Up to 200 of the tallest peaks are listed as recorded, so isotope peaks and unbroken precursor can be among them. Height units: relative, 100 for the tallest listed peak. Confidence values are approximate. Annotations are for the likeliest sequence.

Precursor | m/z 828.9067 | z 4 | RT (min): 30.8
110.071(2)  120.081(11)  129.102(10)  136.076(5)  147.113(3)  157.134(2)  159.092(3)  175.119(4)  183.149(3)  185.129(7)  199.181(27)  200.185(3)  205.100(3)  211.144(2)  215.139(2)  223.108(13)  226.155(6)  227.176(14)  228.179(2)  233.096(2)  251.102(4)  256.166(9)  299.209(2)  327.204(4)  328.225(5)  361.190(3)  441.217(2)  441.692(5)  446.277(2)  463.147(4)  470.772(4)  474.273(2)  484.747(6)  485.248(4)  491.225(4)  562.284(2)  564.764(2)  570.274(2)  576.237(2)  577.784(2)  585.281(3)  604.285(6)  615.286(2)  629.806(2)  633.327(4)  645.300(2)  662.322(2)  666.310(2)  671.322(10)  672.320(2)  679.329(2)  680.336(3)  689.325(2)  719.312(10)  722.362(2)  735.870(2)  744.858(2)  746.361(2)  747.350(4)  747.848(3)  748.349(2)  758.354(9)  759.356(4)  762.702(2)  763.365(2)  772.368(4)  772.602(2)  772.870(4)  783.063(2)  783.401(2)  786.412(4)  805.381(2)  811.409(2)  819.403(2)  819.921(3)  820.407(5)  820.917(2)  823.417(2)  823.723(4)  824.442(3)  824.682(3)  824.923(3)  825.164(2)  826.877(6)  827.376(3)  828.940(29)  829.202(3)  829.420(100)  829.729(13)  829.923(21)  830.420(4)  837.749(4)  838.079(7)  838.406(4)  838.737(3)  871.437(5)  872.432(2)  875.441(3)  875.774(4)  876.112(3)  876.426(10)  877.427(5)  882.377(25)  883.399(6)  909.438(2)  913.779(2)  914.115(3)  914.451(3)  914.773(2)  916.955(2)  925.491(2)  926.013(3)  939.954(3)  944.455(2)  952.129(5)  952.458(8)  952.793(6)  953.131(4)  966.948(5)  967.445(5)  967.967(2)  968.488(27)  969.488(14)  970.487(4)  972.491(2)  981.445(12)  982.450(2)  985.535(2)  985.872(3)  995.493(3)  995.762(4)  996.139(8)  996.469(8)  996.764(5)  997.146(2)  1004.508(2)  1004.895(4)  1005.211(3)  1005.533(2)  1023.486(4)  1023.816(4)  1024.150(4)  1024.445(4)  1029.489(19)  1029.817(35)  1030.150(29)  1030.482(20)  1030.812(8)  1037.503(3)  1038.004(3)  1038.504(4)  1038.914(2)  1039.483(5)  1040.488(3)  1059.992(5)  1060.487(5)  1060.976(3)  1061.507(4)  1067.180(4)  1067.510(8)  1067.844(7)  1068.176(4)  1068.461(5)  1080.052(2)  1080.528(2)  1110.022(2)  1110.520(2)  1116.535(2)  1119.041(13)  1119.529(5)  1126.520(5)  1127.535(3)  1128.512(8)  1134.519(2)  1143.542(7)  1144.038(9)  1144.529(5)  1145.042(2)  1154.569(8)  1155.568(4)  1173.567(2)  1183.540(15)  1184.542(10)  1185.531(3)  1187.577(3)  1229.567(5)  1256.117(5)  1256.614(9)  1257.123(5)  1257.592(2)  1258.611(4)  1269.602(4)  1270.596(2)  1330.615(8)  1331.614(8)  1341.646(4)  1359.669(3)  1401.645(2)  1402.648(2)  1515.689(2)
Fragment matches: {"1029.817": "y26+++ 13C", "1030.150": "y26+++ 13C2", "199.181": "a2", "968.488": "y8", "1030.482": "y26+++ 13C3", "1029.489": "y26+++", "969.488": "y8 13C", "227.176": "b2", "671.322": "y5", "758.354": "y6", "1256.614": "y21++ 13C", "1144.038": "y19++ 13C", "1067.510": "y27+++ 13C", "1154.569": "y9", "952.458": "y24+++ 13C", "1067.844": "y27+++ 13C2", "838.079": "y21+++ 13C", "1143.542": "y19++", "484.747": "y8++", "952.793": "y24+++ 13C2", "952.129": "y24+++", "136.076": "imm. Y", "871.437": "y7", "1256.117": "y21++", "1257.123": "y21++ 13C2", "328.225": "b3", "1155.568": "y9 13C", "838.406": "y21+++ 13C2", "1269.602": "y10", "970.487": "y8 13C2", "747.350": "y12++", "837.749": "y21+++", "772.368": "y26++++", "1068.176": "y27+++ 13C3", "759.356": "y6 13C", "485.248": "y8++ 13C", "1038.504": "y17++ 13C2", "875.774": "y22+++ 13C", "953.131": "y24+++ 13C3", "175.119": "y1", "1067.180": "y27+++", "914.115": "y23+++ 13C", "875.441": "y22+++", "1359.669": "b12-NH3", "200.185": "a2 13C", "1037.503": "y17++", "747.848": "y12++ 13C", "914.451": "y23+++ 13C2", "680.336": "b12-NH3++", "876.112": "y22+++ 13C2", "1038.004": "y17++ 13C", "159.092": "imm. W", "838.737": "y21+++ 13C3", "913.779": "y23+++", "1270.596": "y10 13C", "110.071": "imm. H", "689.325": "b6", "762.702": "y19+++", "909.438": "y15-H2O++", "570.274": "y4", "577.784": "y9++", "228.179": "b2 13C", "672.320": "y5 13C", "748.349": "y12++ 13C2"}
Proposed sequence: ILTMDDLPKPDHTKVDSHDWPLSTTMYR [99%]
Modifications: none
Calculated mass: 3311.5955 Da
Mass error: +0.7 ppm
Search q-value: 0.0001
From protein: Coenzyme F420-reducing hydrogenase delta subunit (fruD, Q6LXG8)
Species: Methanococcus maripaludis
Residues whose order the peaks leave open: P8-K9, P10-D11, H12-D16, S17-H18, T25-Y27
Probable second peptide in the scan: SYTEQLLHGSAATFVYDYHER/3 at m/z 829.73, with b2 251.102, y4 604.285, y5 719.312, y6 882.377, y7 981.445, b10 1116.535, y8 1128.512, b11 1187.577, y9 1229.567, b12 1258.611, y13 1515.689

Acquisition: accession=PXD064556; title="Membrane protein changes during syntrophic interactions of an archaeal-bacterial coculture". Species listed for the study: Nitratidesulfovibrio vulgaris str. Hildenborough and Methanococcus maripaludis S2. Conditions of this sample: treatment: monoculture; material: whole cells; medium: CCMA medium, anaerobic, 37 °C; time: stationary phase. The proteins underwent trypsin digestion. Measured on Orbitrap Exploris 480 (HCD).